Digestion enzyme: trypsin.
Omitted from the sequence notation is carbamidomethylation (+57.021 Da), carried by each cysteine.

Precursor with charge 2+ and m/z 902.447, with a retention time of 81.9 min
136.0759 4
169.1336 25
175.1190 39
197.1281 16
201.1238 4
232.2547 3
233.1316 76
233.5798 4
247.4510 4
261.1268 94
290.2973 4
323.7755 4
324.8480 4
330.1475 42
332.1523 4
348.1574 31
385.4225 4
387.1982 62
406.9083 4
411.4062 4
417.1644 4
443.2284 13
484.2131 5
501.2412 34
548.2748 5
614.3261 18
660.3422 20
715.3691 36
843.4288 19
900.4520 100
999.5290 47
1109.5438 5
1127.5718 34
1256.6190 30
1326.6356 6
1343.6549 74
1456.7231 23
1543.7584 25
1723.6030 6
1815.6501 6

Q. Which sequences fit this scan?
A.
1. M(+15.99)LSLSEQVGQTLNPDR (high)

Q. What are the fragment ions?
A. y1 = 175.1190, b2-CH4SO = 197.1281, int(LS) = 201.1238, a2 = 233.1316, b2 = 261.1268, b3-H2O = 330.1475, b3 = 348.1574, y3 = 387.1982, b4-H2O = 443.2284, y4-NH3 = 484.2131, y4 = 501.2412, b5 = 548.2748, y5 = 614.3261, y6 = 715.3691, y7 = 843.4288, y8 = 900.4520, y9 = 999.5290, y10 = 1127.5718, y11 = 1256.6190, y12-NH3 = 1326.6356, y12 = 1343.6549, y13 = 1456.7231, y14 = 1543.7584

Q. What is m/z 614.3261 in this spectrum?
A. m/z 614.3261: y5, the last 5 residues (LNPDR), charge 1+.

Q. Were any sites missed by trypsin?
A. None were missed.

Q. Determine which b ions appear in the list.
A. b2, b3 and b5.

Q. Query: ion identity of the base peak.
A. m/z 900.4520 represents y8, namely the last 8 residues (GQTLNPDR), charge 1+.